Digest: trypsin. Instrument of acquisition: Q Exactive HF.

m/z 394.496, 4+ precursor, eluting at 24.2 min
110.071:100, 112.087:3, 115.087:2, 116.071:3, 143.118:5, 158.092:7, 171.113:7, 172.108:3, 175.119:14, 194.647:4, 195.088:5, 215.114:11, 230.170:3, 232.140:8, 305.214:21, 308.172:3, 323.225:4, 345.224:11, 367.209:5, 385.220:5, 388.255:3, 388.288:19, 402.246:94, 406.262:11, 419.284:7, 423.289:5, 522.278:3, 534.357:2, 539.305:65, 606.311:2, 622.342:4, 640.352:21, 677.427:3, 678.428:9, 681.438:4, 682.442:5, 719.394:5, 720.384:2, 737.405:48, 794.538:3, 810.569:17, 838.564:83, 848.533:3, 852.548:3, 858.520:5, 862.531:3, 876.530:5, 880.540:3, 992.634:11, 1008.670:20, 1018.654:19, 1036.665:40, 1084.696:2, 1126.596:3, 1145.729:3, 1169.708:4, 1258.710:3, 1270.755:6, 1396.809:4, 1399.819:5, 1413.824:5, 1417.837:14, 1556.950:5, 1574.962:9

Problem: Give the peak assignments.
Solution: {"y1+ +R": 175.119, "y2+ +G": 232.140, "y3+ +I": 345.224, "y4+ +G": 402.246, "y5+ +H": 539.305, "y6+ +T": 640.352, "y7+ +P": 737.405, "y8+ +K[TMTpro]": 1169.708, "b1+ +[TMTpro]-T": 406.262, "b2+ +K[TMTpro]": 838.564, "b4+ +PT": 1036.665, "y1-NH3+": 158.092, "y2-NH3+": 215.114, "y4-NH3+": 385.220, "y5-NH3+": 522.278, "y6-H2O+": 622.342, "y7-H2O+": 719.394, "y7-NH3+": 720.384, "b4-H2O+": 1018.654, "a2+": 810.569, "a4+": 1008.670, "precursor+": 1574.962, "internal-GI-CO": 143.118, "internal-GI": 171.113, "internal-HG": 195.088, "internal-HGI": 308.172, "H immonium": 110.071, "R-NH3 immonium": 112.087, "intact tag": 305.214}

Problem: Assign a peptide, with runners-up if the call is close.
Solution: [TMTpro]-TK[TMTpro]PTHGIGR
Estimated confidence: confident

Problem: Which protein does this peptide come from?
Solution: Mitochondrial ribosomal protein L48 (Mrpl48, A0ABK0LPD6), residues 202 to 210.